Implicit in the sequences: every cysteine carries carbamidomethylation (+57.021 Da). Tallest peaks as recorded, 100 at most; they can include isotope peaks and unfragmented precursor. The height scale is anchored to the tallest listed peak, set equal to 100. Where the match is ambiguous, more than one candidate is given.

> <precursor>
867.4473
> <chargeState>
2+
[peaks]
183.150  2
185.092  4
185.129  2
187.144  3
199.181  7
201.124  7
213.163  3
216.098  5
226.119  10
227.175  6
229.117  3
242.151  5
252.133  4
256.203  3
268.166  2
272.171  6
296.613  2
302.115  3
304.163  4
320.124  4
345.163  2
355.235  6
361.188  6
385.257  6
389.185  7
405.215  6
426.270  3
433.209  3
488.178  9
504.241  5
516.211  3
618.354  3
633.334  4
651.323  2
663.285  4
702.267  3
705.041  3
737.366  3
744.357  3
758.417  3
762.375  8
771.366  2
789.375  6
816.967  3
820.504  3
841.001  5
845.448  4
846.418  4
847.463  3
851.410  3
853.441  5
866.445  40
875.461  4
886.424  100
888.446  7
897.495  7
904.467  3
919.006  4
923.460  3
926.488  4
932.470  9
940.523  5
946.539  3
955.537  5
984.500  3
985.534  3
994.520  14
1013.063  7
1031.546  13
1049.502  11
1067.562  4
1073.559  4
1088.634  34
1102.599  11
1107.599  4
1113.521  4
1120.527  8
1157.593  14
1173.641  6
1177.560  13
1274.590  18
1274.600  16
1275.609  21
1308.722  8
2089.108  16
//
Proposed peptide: FDGLQAASM[+15.9949]ADLILPR
Reliability: 90%
Also possible: none
Mods: oxidation on M9
Chemical formula: C76H124N20O24S
Intensity explained: 9%
Bond coverage: 7 of 15
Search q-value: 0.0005
Source protein: Histidinol dehydrogenase (hisD, Q9HVW9)
Location: 61-76
Taxon: Pseudomonas aeruginosa
Observed mass: 1732.880 Da
Order not fixed by the main ion series: F1-G3, S8-I13, P15-R16
Matched peaks:
| m/z | ion |
|---|---|
| 272.171 | y2 |
| 302.115 | b3-H2O |
| 320.124 | b3 |
| 385.257 | y3 |
| 405.215 | a4 |
| 433.209 | b4 |
| 1031.546 | y9 |
| 1102.599 | y10 |
| 1173.641 | y11 |

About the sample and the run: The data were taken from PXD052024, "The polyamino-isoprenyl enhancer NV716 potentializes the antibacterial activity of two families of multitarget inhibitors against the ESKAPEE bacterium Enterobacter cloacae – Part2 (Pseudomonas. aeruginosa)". The analysed material came from Pseudomonas aeruginosa BWHPSA046. Recorded for this sample: strain: PAO1; material: total cell lysate; extract: streptavidin enrichment of desthiobiotin-clicked proteins. The enzyme used for digestion was trypsin. MS used: Q Exactive Plus. Note that fragments of known charge are reported as if singly charged.